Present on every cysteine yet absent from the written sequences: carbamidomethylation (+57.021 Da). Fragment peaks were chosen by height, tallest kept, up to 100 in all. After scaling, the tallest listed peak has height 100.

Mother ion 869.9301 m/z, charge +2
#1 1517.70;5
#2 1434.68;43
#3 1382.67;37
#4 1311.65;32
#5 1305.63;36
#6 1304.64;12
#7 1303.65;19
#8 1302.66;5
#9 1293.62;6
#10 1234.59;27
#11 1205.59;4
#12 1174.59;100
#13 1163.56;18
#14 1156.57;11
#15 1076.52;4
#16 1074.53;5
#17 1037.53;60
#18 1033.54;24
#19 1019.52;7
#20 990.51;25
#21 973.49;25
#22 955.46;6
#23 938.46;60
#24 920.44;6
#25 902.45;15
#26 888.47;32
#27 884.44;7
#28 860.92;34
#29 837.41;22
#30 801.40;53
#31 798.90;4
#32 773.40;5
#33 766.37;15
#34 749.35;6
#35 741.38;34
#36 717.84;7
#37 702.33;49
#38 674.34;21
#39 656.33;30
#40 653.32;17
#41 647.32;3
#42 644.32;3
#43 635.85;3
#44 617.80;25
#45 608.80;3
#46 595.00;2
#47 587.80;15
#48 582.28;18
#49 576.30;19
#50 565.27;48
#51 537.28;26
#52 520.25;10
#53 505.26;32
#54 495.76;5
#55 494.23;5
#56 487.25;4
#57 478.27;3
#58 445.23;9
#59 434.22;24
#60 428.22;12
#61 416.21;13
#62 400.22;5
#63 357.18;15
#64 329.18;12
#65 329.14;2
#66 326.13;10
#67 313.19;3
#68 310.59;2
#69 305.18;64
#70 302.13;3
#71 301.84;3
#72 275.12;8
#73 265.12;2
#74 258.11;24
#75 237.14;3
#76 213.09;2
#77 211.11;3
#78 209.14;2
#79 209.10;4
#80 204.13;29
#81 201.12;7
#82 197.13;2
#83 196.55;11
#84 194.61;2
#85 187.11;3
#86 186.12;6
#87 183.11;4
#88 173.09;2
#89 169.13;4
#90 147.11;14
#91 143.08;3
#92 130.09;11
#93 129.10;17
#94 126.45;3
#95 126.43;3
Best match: AADVAHHVTAW(+3.99)AAETGK
Chance of being right: 90%
Modified residues: oxidation to kynurenine on W11
Calculated monoisotopic mass: 1737.8434 Da
Bonds covered: 15 of 16
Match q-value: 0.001
Source protein: PH domain-containing protein (SMACR_00211, A0A8S9A1B3)
Position in protein: 124-140
Neutral mass: 1737.846 Da
Residues whose order the peaks leave open: none
Peak identities:
147.11 → y1
204.13 → y2
305.18 → y3
434.22 → y4
505.26 → y5
576.30 → y6
766.37 → y7
837.41 → y8
938.46 → y9
1037.53 → y10
1174.59 → y11
587.80 → y11^2+
1311.65 → y12
656.33 → y12^2+
1382.67 → y13
741.38 → y14^2+
798.90 → y15^2+
143.08 → b2
258.11 → b3
357.18 → b4
428.22 → b5
565.27 → b6
702.33 → b7
801.40 → b8
902.45 → b9
973.49 → b10
487.25 → b10^2+
1163.56 → b11
582.28 → b11^2+
1234.59 → b12
617.80 → b12^2+
1305.63 → b13
653.32 → b13^2+
1434.68 → b14
717.84 → b14^2+
129.10 → y1-H2O
130.09 → y1-NH3
186.12 → y2-H2O
187.11 → y2-NH3
416.21 → y4-H2O
749.35 → y7-NH3
920.44 → y9-H2O
1019.52 → y10-H2O
1156.57 → y11-H2O
1293.62 → y12-H2O
647.32 → y12-H2O^2+
884.44 → b9-H2O
608.80 → b12-H2O^2+
644.32 → b13-H2O^2+
329.18 → a4
400.22 → a5
537.28 → a6
674.34 → a7
773.40 → a8
860.92 → precursor-H2O^2+
173.09 → int TA
183.11 → int VT-H2O
201.12 → int VT
209.10 → int AH
209.14 → int HV-CO
237.14 → int HV
275.12 → int HH
445.23 → int VAHH

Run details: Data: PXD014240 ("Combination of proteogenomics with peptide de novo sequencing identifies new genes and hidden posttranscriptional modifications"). Organism(s): Sordaria macrospora. Experimental condition: strain: R19027 (wild type); genotype: wild type; genome: PRJNA391581; material: mycelium; time: 7 days; medium: BMM liquid medium; method: trypsin digestion, pH 8. Digestion was done with trypsin.